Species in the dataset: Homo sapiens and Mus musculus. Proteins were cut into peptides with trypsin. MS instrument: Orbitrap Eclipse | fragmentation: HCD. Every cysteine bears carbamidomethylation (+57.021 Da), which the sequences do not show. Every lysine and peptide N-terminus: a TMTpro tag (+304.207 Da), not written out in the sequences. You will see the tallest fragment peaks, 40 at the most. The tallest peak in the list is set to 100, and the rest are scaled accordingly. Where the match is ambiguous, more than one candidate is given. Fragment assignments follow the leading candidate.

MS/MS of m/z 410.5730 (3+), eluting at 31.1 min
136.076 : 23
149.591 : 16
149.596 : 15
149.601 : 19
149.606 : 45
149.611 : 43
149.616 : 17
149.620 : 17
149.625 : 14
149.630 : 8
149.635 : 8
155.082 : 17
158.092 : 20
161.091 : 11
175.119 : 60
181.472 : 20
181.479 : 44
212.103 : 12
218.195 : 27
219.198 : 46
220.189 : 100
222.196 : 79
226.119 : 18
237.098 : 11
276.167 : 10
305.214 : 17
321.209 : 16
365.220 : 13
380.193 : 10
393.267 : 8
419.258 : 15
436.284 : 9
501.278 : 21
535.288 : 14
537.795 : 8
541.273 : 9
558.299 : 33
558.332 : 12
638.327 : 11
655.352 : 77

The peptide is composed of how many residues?
Peptide length = 8 residues.

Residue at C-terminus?
Arginine, written R.

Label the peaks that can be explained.
175.119 → y1
276.167 → y2
501.278 → y4
558.299 → y5
655.352 → y6
419.258 → b1
365.220 → b4^2+
158.092 → y1-NH3
541.273 → y5-NH3
638.327 → y6-NH3
558.332 → b2-NH3
380.193 → internal-PGPQ
305.214 → cleaved tag

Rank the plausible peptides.
NRPGPQTR
Estimated probability: 0.99

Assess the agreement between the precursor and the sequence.
Referenced to the computed m/z of 410.5726, the error is +0.9 ppm.

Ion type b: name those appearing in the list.
b1 and b4.

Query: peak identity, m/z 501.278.
m/z 501.278 is identified as y4, representing the last 4 residues (PQTR), charge 1+.